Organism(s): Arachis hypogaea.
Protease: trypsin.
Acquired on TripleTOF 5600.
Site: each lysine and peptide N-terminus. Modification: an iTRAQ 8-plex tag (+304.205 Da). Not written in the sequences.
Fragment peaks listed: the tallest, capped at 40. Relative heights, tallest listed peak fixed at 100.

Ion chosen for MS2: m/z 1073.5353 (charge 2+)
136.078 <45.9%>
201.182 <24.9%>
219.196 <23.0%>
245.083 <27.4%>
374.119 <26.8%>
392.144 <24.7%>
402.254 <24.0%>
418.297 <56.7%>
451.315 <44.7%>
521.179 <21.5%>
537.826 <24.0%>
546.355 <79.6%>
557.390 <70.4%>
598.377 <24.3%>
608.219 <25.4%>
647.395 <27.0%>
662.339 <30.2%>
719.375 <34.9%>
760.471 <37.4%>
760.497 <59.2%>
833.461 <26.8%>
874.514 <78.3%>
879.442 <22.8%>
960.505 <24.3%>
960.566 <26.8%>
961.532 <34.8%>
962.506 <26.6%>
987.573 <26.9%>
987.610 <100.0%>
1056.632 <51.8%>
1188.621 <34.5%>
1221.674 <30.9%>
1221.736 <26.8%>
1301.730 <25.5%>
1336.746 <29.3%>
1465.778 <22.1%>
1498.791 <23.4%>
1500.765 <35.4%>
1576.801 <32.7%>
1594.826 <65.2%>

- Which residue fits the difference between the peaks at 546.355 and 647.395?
  Between the peaks lies a gap of 101.040, matching threonine (T), for which the residue mass is 101.048.

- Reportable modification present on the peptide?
  None to report.

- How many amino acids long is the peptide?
  The peptide has 16 residues.

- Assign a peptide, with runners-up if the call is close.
  #1 LQTLNLSFDEEYVAAE [0.99]

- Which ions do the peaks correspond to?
  136.08 -> Imm-Y; 374.12 -> int. DEE; 392.14 -> int. FDE; 418.30 -> b1; 546.36 -> b2; 647.40 -> b3; 760.50 -> b4; 874.51 -> b5; 987.61 -> b6; 1056.63 -> b7-H2O; 1221.74 -> b8; 1336.75 -> b9; 1465.78 -> b10; 1576.80 -> b11-H2O; 1594.83 -> b11

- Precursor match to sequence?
  Error -10.4 ppm vs. calculated m/z 1073.5465.

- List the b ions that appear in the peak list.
  b1, b2, b3, b4, b5, b6, b8, b9, b10 and b11.

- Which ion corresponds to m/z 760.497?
  The peak at m/z 760.497 is the ion b4, which here means the first 4 residues (LQTL), charge 1+.